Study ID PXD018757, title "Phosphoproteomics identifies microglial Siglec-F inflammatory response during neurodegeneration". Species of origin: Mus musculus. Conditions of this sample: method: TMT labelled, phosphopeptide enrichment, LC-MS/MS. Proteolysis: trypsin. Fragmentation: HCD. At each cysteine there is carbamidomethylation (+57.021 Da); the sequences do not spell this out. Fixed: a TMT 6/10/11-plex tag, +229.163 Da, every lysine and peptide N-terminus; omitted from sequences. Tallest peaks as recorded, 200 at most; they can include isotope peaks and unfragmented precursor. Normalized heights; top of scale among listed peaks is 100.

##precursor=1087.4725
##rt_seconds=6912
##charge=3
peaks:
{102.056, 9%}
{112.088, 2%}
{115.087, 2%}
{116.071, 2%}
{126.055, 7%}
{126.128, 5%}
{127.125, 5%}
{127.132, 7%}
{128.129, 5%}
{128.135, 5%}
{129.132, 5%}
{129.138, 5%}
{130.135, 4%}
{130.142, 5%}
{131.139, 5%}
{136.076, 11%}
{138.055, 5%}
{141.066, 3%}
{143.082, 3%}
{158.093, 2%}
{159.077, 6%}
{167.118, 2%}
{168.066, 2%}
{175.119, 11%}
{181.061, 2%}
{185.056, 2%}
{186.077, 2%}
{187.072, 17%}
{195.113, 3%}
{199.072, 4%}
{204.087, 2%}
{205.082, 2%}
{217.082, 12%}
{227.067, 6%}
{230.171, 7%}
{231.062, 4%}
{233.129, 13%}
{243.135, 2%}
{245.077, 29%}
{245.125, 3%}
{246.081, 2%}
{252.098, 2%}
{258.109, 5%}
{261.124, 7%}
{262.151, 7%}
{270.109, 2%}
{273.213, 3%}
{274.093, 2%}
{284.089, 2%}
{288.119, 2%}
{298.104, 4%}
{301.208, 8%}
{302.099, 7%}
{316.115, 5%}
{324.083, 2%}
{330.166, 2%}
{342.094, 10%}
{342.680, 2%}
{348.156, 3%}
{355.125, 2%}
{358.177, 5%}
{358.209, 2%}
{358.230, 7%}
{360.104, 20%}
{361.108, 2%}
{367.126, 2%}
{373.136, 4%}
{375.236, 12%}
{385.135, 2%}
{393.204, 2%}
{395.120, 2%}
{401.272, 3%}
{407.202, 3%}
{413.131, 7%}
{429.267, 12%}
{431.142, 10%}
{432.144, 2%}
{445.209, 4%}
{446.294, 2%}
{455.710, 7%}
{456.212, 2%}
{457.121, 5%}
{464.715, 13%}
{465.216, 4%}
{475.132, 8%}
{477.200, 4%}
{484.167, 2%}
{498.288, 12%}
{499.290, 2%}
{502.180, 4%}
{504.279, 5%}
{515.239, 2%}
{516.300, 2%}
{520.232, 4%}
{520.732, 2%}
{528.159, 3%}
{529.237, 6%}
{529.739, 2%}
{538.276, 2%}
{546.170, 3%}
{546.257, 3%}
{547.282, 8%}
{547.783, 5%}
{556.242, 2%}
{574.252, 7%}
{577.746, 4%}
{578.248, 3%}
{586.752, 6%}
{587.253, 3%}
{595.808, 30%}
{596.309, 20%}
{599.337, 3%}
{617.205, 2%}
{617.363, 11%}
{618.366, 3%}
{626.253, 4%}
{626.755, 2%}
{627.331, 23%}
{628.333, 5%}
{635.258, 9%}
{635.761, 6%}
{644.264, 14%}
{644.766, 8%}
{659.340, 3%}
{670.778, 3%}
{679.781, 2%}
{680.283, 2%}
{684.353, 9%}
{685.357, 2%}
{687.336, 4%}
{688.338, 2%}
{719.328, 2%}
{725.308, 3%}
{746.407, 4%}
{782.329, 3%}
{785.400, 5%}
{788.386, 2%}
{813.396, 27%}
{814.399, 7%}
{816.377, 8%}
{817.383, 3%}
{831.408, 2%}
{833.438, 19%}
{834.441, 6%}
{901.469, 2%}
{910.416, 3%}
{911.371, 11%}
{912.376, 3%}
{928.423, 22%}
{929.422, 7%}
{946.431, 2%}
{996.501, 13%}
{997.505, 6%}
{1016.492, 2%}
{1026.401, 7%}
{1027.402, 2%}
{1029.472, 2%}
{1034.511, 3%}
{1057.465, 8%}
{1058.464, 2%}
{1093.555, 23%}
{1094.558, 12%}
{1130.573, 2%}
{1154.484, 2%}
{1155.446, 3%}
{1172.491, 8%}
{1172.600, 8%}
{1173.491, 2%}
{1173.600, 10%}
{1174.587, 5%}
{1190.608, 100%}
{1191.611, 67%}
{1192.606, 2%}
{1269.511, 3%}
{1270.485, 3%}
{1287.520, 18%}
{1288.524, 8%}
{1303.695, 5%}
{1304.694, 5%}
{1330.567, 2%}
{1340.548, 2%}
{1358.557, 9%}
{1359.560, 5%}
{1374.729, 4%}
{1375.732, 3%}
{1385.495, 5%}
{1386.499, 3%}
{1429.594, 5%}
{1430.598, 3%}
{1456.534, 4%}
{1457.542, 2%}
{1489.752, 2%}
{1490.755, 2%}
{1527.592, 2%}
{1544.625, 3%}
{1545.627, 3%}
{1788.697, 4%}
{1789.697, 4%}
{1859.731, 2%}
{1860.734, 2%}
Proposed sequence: AGAS(ph)EGEDEDDAADEDALPPYSELELSR, secure
PTMs: phosphorylation on S4 | Molecular formula: C129[13C]4H204N32[15N]O60P | Error: +5.8 ppm | Explained intensity: 80% | Bonds covered: 23 of 27 | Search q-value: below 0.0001 | Protein's organism: Mus musculus | Residues the ladder does not order: S4-E5, A13-E15
Fragment ions: 175.12 -> y(1); 262.15 -> y(2); 375.24 -> y(3); 504.28 -> y(4); 617.36 -> y(5); 746.41 -> y(6); 833.44 -> y(7); 996.50 -> y(8); 1093.56 -> y(9); 547.28 -> y(9)^2; 1190.61 -> y(10); 595.81 -> y(10)^2; 1303.70 -> y(11); 1374.73 -> y(12); 1489.75 -> y(13); 301.21 -> b(1); 358.23 -> b(2); 429.27 -> b(3); 725.31 -> b(5); 782.33 -> b(6); 911.37 -> b(7); 1026.40 -> b(8); 1155.45 -> b(9); 1385.50 -> b(11); 1456.53 -> b(12); 158.09 -> y(1)-NH3; 245.13 -> y(2)-NH3; 358.21 -> y(3)-NH3; 538.28 -> y(9)-H2O^2; 1172.60 -> y(10)-H2O; 498.29 -> b(4)-H3PO4; 627.33 -> b(5)-H3PO4; 684.35 -> b(6)-H3PO4; 813.40 -> b(7)-H3PO4; 928.42 -> b(8)-H3PO4; 1057.47 -> b(9)-H3PO4; 1172.49 -> b(10)-H3PO4; 1287.52 -> b(11)-H3PO4; 1358.56 -> b(12)-H3PO4; 1429.59 -> b(13)-H3PO4; 1544.63 -> b(14)-H3PO4; 1788.70 -> b(16)-H3PO4; 1859.73 -> b(17)-H3PO4; 273.21 -> a(1); 401.27 -> a(3); 115.09 -> internal AA-CO; 143.08 -> internal AA; 159.08 -> internal EG-CO; 167.12 -> internal PP-CO; 187.07 -> internal EG; 195.11 -> internal PP; 199.07 -> internal SE-H2O; 217.08 -> internal SE; 227.07 -> internal ED-H2O; 231.06 -> internal DD; 233.13 -> internal PY-CO; 243.14 -> internal EL; 245.08 -> internal ED; 258.11 -> internal DAA; 261.12 -> internal PY; 284.09 -> internal GED-H2O; 298.10 -> internal EGE-H2O; 302.10 -> internal GED; 316.12 -> internal EGE; 330.17 -> internal SEL; 342.09 -> internal DED-H2O; 348.16 -> internal PYS; 358.18 -> internal PPY; 360.10 -> internal DED; 373.14 -> internal DDAA; 431.14 -> internal EGED; 445.21 -> internal PPYS; 475.13 -> internal DEDD; 477.20 -> internal PYSE; 574.25 -> internal PPYSE; 687.34 -> internal PPYSEL; 719.33 -> internal PYSELE; 102.06 -> Imm-E; 112.09 -> Imm-R-NH3; 136.08 -> Imm-Y; 230.17 -> whole tag; 126.13 -> reporter; 127.13 -> reporter; 127.13 -> reporter; 128.13 -> reporter; 128.14 -> reporter; 129.13 -> reporter; 129.14 -> reporter; 130.14 -> reporter; 130.14 -> reporter; 131.14 -> reporter; 246.08 -> internal ED+i; 361.11 -> internal DED+i; 432.14 -> internal EGED+i; 499.29 -> b(4)-H3PO4+i; 547.78 -> y(9)^2+i; 596.31 -> y(10)^2+i; 618.37 -> y(5)+i; 628.33 -> b(5)-H3PO4+i; 685.36 -> b(6)-H3PO4+i; 688.34 -> internal PPYSEL+i; 814.40 -> b(7)-H3PO4+i; 834.44 -> y(7)+i; 912.38 -> b(7)+i; 929.42 -> b(8)-H3PO4+i; 997.51 -> y(8)+i; 1027.40 -> b(8)+i; 1058.46 -> b(9)-H3PO4+i; 1094.56 -> y(9)+i; 1173.49 -> b(10)-H3PO4+i; 1173.60 -> y(10)-H2O+i; 1191.61 -> y(10)+i; 1192.61 -> y(10)+2i; 1288.52 -> b(11)-H3PO4+i; 1304.69 -> y(11)+i; 1359.56 -> b(12)-H3PO4+i; 1375.73 -> y(12)+i; 1386.50 -> b(11)+i; 1430.60 -> b(13)-H3PO4+i; 1457.54 -> b(12)+i; 1490.76 -> y(13)+i; 1545.63 -> b(14)-H3PO4+i; 1789.70 -> b(16)-H3PO4+i; 1860.73 -> b(17)-H3PO4+i